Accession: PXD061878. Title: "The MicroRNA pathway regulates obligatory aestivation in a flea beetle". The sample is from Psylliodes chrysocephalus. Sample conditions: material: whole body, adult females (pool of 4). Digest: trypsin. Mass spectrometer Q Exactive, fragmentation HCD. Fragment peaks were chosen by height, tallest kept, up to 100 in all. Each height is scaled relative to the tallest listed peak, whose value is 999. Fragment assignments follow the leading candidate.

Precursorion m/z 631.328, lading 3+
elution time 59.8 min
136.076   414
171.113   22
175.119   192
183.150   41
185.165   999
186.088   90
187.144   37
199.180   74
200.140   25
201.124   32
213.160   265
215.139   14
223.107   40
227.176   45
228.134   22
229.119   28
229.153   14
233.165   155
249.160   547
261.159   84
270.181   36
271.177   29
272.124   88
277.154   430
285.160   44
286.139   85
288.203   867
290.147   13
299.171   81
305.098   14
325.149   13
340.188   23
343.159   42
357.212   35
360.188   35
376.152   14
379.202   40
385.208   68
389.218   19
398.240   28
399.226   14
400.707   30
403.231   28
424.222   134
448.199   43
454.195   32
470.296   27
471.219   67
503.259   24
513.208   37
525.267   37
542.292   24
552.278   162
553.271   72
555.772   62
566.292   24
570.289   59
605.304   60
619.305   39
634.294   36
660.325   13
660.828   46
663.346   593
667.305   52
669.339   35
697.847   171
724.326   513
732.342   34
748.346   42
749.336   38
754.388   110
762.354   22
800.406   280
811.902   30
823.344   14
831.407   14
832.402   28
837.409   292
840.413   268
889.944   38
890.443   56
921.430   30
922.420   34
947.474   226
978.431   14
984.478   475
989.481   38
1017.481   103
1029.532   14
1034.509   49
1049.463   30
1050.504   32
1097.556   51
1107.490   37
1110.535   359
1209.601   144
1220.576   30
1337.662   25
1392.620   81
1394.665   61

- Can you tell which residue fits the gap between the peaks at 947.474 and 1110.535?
  Gap 163.061: tyrosine (Y), residue mass 163.063.

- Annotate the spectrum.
  175.119,y1
288.203,y2
403.231,y3
566.292,y4
663.346,y5
800.406,y6
400.707,y6^2
947.474,y7
1110.535,y8
555.772,y8^2
1209.601,y9
605.304,y9^2
1337.662,y10
669.339,y10^2
697.847,y11^2
754.388,y12^2
811.902,y13^2
840.413,y14^2
889.944,y15^2
213.160,b2
270.181,b3
385.208,b4
271.177,y2-NH3
660.325,y10-H2O^2
660.828,y10-NH3^2
831.407,y14-H2O^2
185.165,a2
357.212,a4
171.113,int. LG
186.088,int. GQ
200.140,int. QV-CO
201.124,int. DL-CO
228.134,int. QV
229.119,int. DL
272.124,int. VGD
286.139,int. GDL
299.171,int. LGQ
343.159,int. GDLG
376.152,int. PYD
398.240,int. LGQV
448.199,int. YFH
513.208,int. HPYD
136.076,imm. Y
890.443,y15^2 13C

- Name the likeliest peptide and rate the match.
  1. LVGDLGQVYFHPYDLR | 99%

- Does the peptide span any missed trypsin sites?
  None present.

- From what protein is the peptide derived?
  NADH dehydrogenase [ubiquinone] 1 alpha subcomplex subunit 9, mitochondrial (PSYICH_LOCUS11014, A0A9P0GI26), residues 96 to 111.

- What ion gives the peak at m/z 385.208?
  m/z 385.208 is b4: the first 4 residues (LVGD), charge 1+.

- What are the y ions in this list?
  y1, y2, y3, y4, y5, y6, y7, y8, y9, y10, y11, y12, y13, y14 and y15.